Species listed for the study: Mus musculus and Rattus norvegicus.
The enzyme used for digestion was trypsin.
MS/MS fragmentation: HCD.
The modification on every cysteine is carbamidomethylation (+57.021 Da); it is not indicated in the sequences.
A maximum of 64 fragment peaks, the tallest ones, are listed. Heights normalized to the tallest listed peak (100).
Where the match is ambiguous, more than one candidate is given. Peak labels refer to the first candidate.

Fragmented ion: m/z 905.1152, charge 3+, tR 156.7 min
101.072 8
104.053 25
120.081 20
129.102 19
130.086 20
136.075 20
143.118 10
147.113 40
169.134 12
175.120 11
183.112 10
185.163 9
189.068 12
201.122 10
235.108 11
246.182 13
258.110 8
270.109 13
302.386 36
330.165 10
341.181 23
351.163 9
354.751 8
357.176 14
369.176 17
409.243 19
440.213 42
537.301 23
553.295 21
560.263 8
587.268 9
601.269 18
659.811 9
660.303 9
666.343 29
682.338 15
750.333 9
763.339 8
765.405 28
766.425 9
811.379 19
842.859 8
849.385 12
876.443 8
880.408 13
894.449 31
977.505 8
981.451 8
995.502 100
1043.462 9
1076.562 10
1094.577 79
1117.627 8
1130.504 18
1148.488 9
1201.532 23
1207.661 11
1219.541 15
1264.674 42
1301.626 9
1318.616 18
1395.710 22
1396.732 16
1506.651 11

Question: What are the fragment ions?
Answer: y1 = 147.113; y2 = 246.182; y3 = 409.243; y4 = 537.301; y5 = 666.343; y6 = 765.405; y7 = 894.449; y8 = 995.502; y9 = 1094.577; y10 = 1207.661; y11 = 1264.674; y12 = 1395.710; b3 = 270.109; b4 = 369.176; b5 = 440.213; b6 = 553.295; b7 = 682.338; b8 = 811.379; b12 = 1219.541; b13 = 1318.616; b15 = 1506.651; y1-H2O = 129.102; y1-NH3 = 130.086; y7-H2O = 876.443; y9-H2O = 1076.562; b4-H2O = 351.163; b9-H2O = 880.408; b10-H2O = 1043.462; b11-H2O = 1130.504; b12-H2O = 1201.532; a4 = 341.181; int VT-H2O = 183.112; int MG = 189.068; int VT = 201.122; int EQ = 258.110; int VTE = 330.165; int VEQ = 357.176; Q immonium = 101.072; M immonium = 104.053; Y immonium = 136.075; y12 isotope = 1396.732

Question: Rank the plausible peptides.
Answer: DGPVALEESYSAVMGIVTEVEQYVK 99%

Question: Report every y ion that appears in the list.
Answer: y1, y2, y3, y4, y5, y6, y7, y8, y9, y10, y11 and y12.

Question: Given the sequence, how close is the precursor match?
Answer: That is an error of +1.2 ppm, since the calculated m/z is 905.1141.

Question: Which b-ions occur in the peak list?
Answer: b3, b4, b5, b6, b7, b8, b12, b13 and b15.